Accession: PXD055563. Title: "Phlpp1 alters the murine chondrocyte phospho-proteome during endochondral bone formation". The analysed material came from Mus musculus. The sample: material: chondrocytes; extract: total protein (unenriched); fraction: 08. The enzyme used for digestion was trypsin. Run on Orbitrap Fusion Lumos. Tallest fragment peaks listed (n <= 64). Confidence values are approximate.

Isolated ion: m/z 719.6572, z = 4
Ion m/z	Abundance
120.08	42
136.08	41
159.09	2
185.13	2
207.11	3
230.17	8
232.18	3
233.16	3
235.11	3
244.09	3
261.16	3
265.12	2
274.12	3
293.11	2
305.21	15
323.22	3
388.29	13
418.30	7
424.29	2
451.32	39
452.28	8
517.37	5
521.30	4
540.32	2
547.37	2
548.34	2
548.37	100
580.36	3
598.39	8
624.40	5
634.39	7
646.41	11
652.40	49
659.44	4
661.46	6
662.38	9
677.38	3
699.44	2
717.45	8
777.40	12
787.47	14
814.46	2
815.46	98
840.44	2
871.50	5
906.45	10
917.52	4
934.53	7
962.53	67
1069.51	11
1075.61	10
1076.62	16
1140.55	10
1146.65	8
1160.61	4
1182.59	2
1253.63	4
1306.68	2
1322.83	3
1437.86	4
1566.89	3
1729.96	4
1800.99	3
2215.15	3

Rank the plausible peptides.
(+304.21)-FSLYFLAYEDK(+304.21)NDIPK(+304.21)
P(correct): 99%

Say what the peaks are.
120.08 is Imm-F | 136.08 is Imm-Y | 185.13 is internal LA | 207.11 is internal AY-CO | 233.16 is internal FL-CO | 235.11 is internal AY | 261.16 is internal FL | 265.12 is internal YE-CO | 293.11 is internal YE | 305.21 is whole tag | 424.29 is a1 | 451.32 is y1 | 452.28 is b1 | 521.30 is b2-H2O | 548.34 is internal DK(+304.21) | 548.37 is y2 | 624.40 is a3 | 634.39 is b3-H2O | 652.40 is b3 | 661.46 is y3 | 662.38 is internal DK(+304.21)N | 677.38 is internal EDK(+304.21) | 777.40 is internal DK(+304.21)ND | 787.47 is a4 | 815.46 is b4 | 840.44 is internal YEDK(+304.21) | 934.53 is a5 | 962.53 is b5 | 1075.61 is b6 | 1146.65 is b7 | 1322.83 is y6 | 1437.86 is y7 | 1566.89 is y8 | 1729.96 is y9 | 1800.99 is y10 | 2215.15 is b13

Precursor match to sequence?
Error +0.3 ppm vs. calculated m/z 719.6570.

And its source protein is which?
Lactoylglutathione lyase (Glo1, Q9CPU0), residues 68 to 83.

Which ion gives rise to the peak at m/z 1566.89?
That's y8 at m/z 1566.89, in other words the last 8 residues (EDKNDIPK), charge 1+.

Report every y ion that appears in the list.
y1, y2, y3, y6, y7, y8, y9 and y10.